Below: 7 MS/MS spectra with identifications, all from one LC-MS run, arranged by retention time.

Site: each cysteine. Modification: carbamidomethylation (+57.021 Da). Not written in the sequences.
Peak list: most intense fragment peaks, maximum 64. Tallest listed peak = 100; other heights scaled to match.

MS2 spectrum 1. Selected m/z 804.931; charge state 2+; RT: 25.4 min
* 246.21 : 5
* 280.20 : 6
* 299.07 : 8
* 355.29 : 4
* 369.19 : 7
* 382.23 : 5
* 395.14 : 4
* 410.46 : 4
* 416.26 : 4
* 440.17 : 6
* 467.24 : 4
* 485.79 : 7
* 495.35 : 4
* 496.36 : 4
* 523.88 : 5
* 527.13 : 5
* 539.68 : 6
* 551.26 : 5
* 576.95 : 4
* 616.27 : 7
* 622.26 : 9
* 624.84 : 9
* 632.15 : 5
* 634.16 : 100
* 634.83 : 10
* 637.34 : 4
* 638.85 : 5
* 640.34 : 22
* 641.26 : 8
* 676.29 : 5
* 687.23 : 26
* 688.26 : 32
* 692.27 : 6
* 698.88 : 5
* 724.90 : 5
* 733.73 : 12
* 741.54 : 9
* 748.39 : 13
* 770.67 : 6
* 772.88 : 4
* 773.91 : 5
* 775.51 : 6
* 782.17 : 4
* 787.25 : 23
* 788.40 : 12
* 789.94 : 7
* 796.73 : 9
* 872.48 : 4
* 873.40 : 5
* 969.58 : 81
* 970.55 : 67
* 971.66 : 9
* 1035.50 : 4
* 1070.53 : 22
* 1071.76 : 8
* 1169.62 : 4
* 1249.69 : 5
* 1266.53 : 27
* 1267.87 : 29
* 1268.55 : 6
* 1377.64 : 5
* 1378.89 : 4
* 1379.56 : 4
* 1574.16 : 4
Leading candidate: AAAEPVTPGKPAGTEGR - high
Intensity explained: 46%; Residues whose order the peaks leave open: A3-E4, G9-K10, P11-R17
Identified fragments: 634.16 -> y13^2 | 969.58 -> y10 | 1266.53 -> y13 | 687.23 -> y7 | 1070.53 -> y11 | 640.34 -> b7 | 733.73 -> y15^2 | 622.26 -> b7-H2O | 624.84 -> b14^2 or y13-H2O^2 | 796.73 -> p-NH3^2 | 641.26 -> b7 isotope | 440.17 -> b5 | 1249.69 -> y13-NH3 | 1169.62 -> y12 | 872.48 -> y9

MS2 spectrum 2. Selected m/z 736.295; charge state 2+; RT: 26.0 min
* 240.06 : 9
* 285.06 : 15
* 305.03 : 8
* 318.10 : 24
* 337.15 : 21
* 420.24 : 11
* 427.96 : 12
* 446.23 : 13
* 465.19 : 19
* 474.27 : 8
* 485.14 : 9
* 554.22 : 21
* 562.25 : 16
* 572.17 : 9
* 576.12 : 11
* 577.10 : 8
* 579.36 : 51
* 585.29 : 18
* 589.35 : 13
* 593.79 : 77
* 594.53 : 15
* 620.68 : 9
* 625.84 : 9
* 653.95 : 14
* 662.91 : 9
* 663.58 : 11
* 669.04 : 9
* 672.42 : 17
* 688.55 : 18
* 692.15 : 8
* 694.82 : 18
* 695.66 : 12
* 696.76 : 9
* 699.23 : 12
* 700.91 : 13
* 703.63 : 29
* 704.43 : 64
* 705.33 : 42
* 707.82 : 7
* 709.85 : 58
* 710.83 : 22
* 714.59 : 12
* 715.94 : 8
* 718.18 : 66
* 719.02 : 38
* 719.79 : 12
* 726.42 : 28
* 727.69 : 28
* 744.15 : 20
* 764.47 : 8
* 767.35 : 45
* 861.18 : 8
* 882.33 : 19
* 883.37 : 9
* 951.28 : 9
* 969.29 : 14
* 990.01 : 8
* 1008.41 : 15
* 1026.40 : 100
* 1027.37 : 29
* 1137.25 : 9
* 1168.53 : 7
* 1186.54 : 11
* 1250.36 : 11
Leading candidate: EGVCGSDGMNM[+15.9949]NGK - high
Intensity explained: 39%; Residues whose order the peaks leave open: E1-V3, G8-M9, N12-K14
Identified fragments: 1026.40 -> y10 | 593.79 -> y11^2 | 579.36 -> y5 | 767.35 -> y7 | 1027.37 -> y10 isotope | 318.10 -> y3 | 744.15 -> b8-H2O | 882.33 -> y8 | 465.19 -> y4 | 562.25 -> a6 or y5-NH3 | 1008.41 -> y10-H2O | 969.29 -> y9 | 446.23 -> b4 | 1186.54 -> y11 | 1250.36 -> b12-H2O | 883.37 -> y8 isotope | 572.17 -> b6-H2O | 485.14 -> b5-H2O or y9^2 | 1168.53 -> y11-H2O

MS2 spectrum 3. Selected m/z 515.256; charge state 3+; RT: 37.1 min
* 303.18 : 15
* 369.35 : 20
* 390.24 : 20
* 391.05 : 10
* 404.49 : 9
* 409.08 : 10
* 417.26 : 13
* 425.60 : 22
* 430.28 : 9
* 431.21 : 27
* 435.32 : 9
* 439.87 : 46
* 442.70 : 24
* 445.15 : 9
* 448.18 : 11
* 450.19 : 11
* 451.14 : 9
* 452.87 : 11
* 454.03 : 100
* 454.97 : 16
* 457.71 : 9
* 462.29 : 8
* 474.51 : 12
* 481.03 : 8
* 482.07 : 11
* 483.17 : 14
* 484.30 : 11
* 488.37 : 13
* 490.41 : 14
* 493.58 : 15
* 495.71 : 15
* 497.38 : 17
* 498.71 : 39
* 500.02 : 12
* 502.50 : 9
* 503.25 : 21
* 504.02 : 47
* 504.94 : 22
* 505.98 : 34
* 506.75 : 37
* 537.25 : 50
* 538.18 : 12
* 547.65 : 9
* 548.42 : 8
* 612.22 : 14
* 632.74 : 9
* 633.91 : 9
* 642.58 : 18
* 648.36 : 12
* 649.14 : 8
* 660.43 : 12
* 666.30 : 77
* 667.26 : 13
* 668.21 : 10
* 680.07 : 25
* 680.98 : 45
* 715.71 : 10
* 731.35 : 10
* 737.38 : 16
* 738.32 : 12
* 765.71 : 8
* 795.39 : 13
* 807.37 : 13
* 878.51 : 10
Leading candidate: LFRDQFAESM[+15.9949]QR - high
Intensity explained: 37%; Residues whose order the peaks leave open: L1-F2, Q11-R12
Identified fragments: 666.30 -> y5 | 537.25 -> y4 | 504.02 -> b8^2 | 439.87 -> b7^2 | 506.75 -> y8^2 | 442.70 -> y7^2 | 369.35 -> y6^2 | 642.58 -> y10^2 | 737.38 -> y6 | 303.18 -> y2 | 667.26 -> y5 isotope | 807.37 -> b6 | 417.26 -> b3 | 660.43 -> b5 | 538.18 -> y4 isotope | 450.19 -> y3 | 878.51 -> b7 | 404.49 -> b6^2

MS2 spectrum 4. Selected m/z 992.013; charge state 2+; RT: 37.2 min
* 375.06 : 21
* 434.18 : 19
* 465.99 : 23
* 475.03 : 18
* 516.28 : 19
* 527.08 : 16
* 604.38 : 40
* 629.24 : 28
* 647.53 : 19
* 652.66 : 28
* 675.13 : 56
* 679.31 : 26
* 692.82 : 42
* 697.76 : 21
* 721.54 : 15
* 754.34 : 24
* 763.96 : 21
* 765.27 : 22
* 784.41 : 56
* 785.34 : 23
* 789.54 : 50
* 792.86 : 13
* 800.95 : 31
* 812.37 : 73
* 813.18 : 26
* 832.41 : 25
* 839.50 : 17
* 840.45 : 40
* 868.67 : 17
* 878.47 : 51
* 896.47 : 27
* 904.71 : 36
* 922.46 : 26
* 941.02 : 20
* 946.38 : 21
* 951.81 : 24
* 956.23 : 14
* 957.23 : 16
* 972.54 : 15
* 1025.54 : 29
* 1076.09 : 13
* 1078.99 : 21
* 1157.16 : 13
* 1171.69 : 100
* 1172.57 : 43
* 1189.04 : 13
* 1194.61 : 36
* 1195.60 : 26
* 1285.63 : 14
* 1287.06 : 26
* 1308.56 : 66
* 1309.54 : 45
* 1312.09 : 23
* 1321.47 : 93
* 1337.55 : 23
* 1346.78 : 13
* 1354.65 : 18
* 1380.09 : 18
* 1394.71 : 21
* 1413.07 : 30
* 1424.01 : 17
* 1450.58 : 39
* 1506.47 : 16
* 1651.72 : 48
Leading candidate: AAQYVAAHPGEVCPAKWK - fairly high
Intensity explained: 40%; Residues whose order the peaks leave open: A1-Y4, P9-V12, P14-K18
Identified fragments: 1171.69 -> y10 | 812.37 -> b8 | 1308.56 -> y11 | 784.41 -> a8 | 675.13 -> b7 | 789.54 -> y6 | 1309.54 -> y11 isotope | 1172.57 -> y10 isotope | 604.38 -> b6 | 1450.58 -> y13 | 1194.61 -> b12 | 629.24 -> y5 | 1195.60 -> b12 isotope | 813.18 -> b8 isotope | 1337.55 -> b13-NH3 | 516.28 -> b5-NH3 | 434.18 -> b4 | 1354.65 -> b13

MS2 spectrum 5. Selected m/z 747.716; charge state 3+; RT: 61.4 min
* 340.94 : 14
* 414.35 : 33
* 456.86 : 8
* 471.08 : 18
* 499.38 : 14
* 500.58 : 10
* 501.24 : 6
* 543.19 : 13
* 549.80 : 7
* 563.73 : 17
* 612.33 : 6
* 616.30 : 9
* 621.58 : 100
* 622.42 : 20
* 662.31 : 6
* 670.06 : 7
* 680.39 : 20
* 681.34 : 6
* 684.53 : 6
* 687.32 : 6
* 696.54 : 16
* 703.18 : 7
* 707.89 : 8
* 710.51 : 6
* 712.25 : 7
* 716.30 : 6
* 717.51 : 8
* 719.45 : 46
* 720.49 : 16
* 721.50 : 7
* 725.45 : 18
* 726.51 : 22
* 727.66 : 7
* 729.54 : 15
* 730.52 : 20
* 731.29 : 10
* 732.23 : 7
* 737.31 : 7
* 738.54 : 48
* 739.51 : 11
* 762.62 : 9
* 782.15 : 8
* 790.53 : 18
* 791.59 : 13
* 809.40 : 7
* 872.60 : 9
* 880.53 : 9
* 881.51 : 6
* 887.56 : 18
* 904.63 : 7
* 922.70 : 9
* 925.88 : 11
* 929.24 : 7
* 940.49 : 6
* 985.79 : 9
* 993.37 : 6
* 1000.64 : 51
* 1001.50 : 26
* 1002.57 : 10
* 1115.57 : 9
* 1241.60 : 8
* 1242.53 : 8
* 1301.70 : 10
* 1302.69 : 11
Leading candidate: RADEAHFIGEDPLAGYLNPR - high
Intensity explained: 54%; Residues whose order the peaks leave open: R1-A5, G9-E10, G15-Y16, L17-N18, P19-R20
Identified fragments: 621.58 -> b11^2 | 1000.64 -> y9 | 719.45 -> y6 | 414.35 -> b7^2 | 1001.50 -> y9 isotope | 726.51 -> b13^2 | 680.39 -> b6 | 790.53 -> y7 | 471.08 -> b8^2 | 563.73 -> b10^2 | 720.49 -> y6 isotope | 499.38 -> y4 | 340.94 -> b6^2 | 543.19 -> b5 | 1301.70 -> y12 | 985.79 -> b18^2 | 1115.57 -> y10 | 707.89 -> y13^2 | 1241.60 -> b11 | 717.51 -> b13-H2O^2 | 670.06 -> b12^2 | 809.40 -> b7-H2O | 940.49 -> b8 | 612.33 -> b11-H2O^2 | 681.34 -> b6 isotope

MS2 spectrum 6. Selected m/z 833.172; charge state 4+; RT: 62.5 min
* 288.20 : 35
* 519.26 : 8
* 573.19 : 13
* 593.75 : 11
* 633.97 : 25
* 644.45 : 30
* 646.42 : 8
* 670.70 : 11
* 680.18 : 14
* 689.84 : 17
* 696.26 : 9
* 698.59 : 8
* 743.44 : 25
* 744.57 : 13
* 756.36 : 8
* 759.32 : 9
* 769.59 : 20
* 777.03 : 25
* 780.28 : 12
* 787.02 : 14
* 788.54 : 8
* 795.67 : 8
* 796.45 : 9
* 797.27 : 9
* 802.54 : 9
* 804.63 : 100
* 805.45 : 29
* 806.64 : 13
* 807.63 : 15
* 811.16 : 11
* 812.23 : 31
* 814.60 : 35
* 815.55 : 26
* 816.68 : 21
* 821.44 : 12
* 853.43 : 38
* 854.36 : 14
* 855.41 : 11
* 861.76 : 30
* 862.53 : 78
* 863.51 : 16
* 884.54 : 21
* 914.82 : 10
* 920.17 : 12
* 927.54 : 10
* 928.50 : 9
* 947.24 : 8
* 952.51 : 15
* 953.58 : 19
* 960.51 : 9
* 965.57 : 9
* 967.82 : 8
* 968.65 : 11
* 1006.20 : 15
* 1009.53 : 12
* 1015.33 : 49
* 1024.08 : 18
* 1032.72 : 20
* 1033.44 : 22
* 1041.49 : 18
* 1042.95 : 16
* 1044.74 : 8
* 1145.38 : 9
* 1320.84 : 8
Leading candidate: CPFCDVGHGRPNPLDPDEPKNLAVAVADLR - high
Intensity explained: 32%; Residues whose order the peaks leave open: C1-D5, V6-R10, P11-D15, P16-D17, P19-K20, V26-D28, L29-R30
Identified fragments: 804.63 -> y15^2 | 814.60 -> y8 | 288.20 -> y2 | 861.76 -> b15^2 or y16^2 | 644.45 -> y6 | 743.44 -> y7 | 1032.72 -> b18^2 | 1041.49 -> y10 | 680.18 -> b5 | 573.19 -> y5 | 744.57 -> y7 isotope | 593.75 -> b10^2 | 927.54 -> y9 | 1145.38 -> b20^2 | 698.59 -> y13^2 | 967.82 -> b17^2

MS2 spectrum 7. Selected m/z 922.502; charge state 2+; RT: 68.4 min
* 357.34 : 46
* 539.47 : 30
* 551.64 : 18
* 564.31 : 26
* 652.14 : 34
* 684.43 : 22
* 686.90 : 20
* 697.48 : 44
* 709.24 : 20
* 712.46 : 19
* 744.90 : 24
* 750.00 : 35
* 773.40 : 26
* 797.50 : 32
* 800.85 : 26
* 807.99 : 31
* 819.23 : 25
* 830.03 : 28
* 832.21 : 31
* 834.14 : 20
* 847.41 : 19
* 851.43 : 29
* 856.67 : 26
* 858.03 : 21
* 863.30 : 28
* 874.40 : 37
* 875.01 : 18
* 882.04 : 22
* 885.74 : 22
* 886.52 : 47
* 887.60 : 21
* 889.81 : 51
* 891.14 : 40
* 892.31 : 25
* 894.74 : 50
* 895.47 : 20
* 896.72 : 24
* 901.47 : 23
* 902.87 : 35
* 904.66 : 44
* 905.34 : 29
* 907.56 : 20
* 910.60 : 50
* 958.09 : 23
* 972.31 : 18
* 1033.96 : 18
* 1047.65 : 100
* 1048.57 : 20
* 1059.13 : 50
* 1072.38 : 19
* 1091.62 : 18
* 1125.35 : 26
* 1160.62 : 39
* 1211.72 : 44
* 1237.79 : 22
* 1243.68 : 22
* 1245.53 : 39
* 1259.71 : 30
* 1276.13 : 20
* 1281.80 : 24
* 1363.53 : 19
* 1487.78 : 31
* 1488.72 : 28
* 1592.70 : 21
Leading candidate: SAFEQAYHLLQQAPLK - fairly high
Intensity explained: 21%; Residues whose order the peaks leave open: S1-Q5, A6-Y7, Q11-A13, P14-K16
Identified fragments: 1047.65 -> y9 | 910.60 -> y8 | 357.34 -> y3 | 1160.62 -> b10 | 797.50 -> y7 | 1487.78 -> b13 | 1488.72 -> b13 isotope | 1281.80 -> y11 | 684.43 -> y6 | 1048.57 -> y9 isotope

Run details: Recorded for this sample: organism: Azotobacter chroococcum; strain: NCIMB 8003; material: cells. Cleavage enzyme: trypsin. Mass spectrometer: Orbitrap Fusion. Fragmentation method: CID. Fragment tolerance: 0.5 m/z.